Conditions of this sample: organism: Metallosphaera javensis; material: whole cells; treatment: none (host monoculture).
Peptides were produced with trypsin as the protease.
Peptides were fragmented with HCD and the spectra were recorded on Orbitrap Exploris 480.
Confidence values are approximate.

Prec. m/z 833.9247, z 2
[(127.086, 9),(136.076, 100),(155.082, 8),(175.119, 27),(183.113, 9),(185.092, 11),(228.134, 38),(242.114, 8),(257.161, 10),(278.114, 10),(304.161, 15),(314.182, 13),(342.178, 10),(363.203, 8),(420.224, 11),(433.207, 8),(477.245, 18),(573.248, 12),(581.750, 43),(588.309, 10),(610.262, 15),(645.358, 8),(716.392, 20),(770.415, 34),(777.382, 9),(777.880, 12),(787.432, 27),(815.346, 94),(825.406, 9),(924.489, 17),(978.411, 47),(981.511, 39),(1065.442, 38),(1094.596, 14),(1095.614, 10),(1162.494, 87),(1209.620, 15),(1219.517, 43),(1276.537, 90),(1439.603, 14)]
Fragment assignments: 175.12 -> y(1) +R, 304.16 -> y(2) +E, 433.21 -> y(3) +E, 645.36 -> y(5) +LV, 716.39 -> y(6) +A, 787.43 -> y(7) +A, 924.49 -> y(8) +H, 981.51 -> y(9) +G, 1094.60 -> y(10) +L, 1209.62 -> y(11) +D, 777.38 -> y(14)^2 +SEQ, 573.25 -> b(5), 183.11 -> b(2)-H2O, 825.41 -> precursor-NH3^2, 777.88 -> y(14)^2+i
Match: ISEQDLGHAALVEER, 99%
Modified residues: none
Elemental formula: C70H115N21O26
Theoretical neutral mass: 1665.8322 Da
Backbone bonds with an ion: 11 of 14
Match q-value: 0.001
Observed mass: 1665.835 Da
Cleavage: one end was not made by the enzyme